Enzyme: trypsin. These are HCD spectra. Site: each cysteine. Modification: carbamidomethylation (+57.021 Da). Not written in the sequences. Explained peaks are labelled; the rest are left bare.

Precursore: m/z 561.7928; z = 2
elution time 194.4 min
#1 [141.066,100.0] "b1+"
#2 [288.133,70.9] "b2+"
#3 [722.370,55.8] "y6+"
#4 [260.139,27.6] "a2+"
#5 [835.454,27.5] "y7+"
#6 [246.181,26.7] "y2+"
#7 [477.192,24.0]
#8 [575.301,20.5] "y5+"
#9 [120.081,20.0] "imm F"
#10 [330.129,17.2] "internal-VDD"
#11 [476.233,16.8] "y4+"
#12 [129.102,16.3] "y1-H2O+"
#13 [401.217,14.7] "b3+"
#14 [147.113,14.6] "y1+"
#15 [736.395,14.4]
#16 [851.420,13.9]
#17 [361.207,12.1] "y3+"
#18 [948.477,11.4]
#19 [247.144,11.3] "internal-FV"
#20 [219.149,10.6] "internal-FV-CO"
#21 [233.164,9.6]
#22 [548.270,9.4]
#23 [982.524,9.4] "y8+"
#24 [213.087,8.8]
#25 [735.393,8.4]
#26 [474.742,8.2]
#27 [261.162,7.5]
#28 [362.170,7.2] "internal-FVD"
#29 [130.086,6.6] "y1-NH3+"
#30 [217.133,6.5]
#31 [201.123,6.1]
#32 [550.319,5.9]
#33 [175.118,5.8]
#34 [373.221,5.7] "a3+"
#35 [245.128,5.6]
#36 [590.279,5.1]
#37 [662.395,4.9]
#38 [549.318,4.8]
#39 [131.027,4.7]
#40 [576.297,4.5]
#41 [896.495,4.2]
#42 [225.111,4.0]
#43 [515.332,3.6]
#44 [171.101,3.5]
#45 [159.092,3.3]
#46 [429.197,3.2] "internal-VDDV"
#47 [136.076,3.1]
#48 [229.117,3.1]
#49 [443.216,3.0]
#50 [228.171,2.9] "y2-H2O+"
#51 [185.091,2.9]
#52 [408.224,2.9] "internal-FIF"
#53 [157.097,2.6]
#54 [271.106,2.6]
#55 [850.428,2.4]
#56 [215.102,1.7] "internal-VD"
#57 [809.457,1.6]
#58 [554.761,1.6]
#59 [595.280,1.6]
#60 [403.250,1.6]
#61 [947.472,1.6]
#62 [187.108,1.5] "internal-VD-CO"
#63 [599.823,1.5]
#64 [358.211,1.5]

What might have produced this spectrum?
{"(+43.01)-PFIFVDDVK": "high"}

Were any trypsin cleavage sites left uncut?
The peptide contains none.

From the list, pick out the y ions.
y1, y2, y3, y4, y5, y6, y7 and y8.

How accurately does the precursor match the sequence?
Theoretical m/z 561.7951; mass error -4.2 ppm.